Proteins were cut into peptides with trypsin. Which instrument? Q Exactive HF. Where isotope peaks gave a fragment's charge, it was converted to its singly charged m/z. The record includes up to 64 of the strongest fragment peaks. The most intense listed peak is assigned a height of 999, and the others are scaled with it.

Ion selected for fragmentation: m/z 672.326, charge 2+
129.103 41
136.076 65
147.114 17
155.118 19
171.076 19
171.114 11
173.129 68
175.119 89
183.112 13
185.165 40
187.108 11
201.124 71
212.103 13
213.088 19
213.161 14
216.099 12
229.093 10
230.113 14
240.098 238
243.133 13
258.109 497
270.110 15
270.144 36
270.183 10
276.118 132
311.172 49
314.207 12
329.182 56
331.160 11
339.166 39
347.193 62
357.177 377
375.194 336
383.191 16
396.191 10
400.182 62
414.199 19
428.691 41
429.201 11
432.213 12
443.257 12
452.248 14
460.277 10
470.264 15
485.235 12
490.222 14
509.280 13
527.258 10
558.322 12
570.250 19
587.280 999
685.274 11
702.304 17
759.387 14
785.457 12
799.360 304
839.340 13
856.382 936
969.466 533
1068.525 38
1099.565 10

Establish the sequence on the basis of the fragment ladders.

For precursor m/z 672.326 and charge 2+: neutral mass 1342.637 Da.

y ladder as read from the C-terminus, with water plus a proton (19.018) as the base:
y1 175.119: +156.101 = R
y? 490.222: +315.103 = maybe E + W; order not shown
y? 587.280: +97.058 = P
y? 702.304: +115.024 = D
y? 799.360: +97.056 = P
y? 856.382: +57.022 = G
y? 1068.525: +212.143 = maybe L/I + V; order not shown
Mass difference, last y ion to MH+: 275.12 = maybe F + Q, or K + M(+15.99); order not shown

b ladder from the N-terminus, baseline proton = 1.007:
b? 276.118: +275.111 = maybe F + Q, or K + M(+15.99), or M(+15.99) + Q; order not shown
b? 375.194: +99.076 = V
b? 969.466: +594.272 = a gap (residues unknown)
What remains between the final b ion and the whole peptide (MH+, less water)? 356.17 = a gap (residues unknown)

From b 375.194, y 856.382 and the neutral mass: 113.08 = L/I
From b 969.466, y 490.222 and the neutral mass: 115.04 = D
From b 969.466, y 175.119 and the neutral mass: 200.07 = maybe A + E; order not shown

That gives {275.111}VLGPDPD{200.07}R; these steps do not settle the rest. Leu and Ile weigh the same, so both are written L.

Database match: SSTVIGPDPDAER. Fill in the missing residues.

SST accounts for the 275.111 gap (calc. 275.112).
AE accounts for the 200.07 gap (calc. 200.080).
Whole peptide: calculated 1342.636 Da, measured 1342.637.

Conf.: confident
Peak annotations: 587.280 = y5, 856.382 = y8, 969.466 = b10, 258.109 = b3-H2O, 357.177 = b4-H2O, 375.194 = b4, 799.360 = y7, 276.118 = b3, 175.119 = y1, 201.124 = internal TV, 173.129 = internal TV-CO, 400.182 = y7(2+), 347.193 = a4, 428.691 = y8(2+), 185.165 = internal VI-CO, 1068.525 = y10, 213.088 = internal PD, 570.250 = y5-NH3, 702.304 = y6, 383.191 = internal IGPD, 470.264 = b5-H2O, 270.110 = internal GPD, 213.161 = internal VI, 490.222 = y4, 839.340 = y8-NH3, 183.112 = internal TV-H2O, 485.235 = y9(2+), 314.207 = internal TVI, 685.274 = y6-NH3, 171.114 = internal IG, 270.183 = internal VIG